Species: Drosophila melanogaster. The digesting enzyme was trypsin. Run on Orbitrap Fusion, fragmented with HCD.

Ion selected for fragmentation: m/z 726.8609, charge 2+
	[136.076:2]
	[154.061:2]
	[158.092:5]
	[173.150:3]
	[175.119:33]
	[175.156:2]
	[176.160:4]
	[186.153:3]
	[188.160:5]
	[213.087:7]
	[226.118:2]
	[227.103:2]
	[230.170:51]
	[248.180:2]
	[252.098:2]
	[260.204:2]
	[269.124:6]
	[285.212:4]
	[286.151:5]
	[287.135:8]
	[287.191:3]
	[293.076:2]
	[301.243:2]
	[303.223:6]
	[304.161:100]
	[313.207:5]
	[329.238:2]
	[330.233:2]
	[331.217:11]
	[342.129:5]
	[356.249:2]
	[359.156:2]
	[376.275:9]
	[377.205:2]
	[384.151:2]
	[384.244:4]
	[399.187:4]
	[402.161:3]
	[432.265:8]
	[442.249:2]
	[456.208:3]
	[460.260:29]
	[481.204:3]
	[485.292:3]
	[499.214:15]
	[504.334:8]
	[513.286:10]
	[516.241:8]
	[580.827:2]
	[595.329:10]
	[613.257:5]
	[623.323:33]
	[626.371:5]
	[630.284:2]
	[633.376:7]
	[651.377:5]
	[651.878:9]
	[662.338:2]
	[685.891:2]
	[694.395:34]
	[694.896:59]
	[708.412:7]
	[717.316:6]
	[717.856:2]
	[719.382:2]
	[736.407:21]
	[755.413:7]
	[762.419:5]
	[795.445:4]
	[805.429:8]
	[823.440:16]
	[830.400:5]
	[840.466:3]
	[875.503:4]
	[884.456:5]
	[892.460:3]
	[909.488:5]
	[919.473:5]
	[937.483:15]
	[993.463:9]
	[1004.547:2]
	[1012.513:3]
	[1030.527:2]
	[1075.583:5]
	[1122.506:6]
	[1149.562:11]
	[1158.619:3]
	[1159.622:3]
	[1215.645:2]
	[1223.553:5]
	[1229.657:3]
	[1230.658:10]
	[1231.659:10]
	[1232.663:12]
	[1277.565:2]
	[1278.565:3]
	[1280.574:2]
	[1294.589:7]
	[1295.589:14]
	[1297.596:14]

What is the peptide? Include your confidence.
(+229.16)-TEYLSNPDER - 0.99

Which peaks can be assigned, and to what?
304.161  y2
230.170  whole tag
175.119  y1
623.323  b3
460.260  b2
736.407  b4
823.440  b5
937.483  b6
499.214  y4-NH3
1149.562  b8
331.217  b1
595.329  a3
993.463  y8
287.135  y2-NH3
516.241  y4
805.429  b5-H2O
432.265  a2
708.412  a4
213.087  int PD
303.223  a1
717.316  y6
1122.506  y9
342.129  int PDE
286.151  y2-H2O
909.488  a6
919.473  b6-H2O
830.400  y7
613.257  y5-NH3
158.092  y1-NH3
795.445  a5
402.161  y3-NH3
630.284  y5
717.856  precursor-H2O(2+)
442.249  b2-H2O
136.076  imm Y
Probably co-isolated: (+229.16)-M(+15.99)AELEEQK(+229.16) [z=2] - y1 376.275, y2 504.334, y3 633.376, y4 762.419, y5 875.503, y6 1004.547, y7 1075.583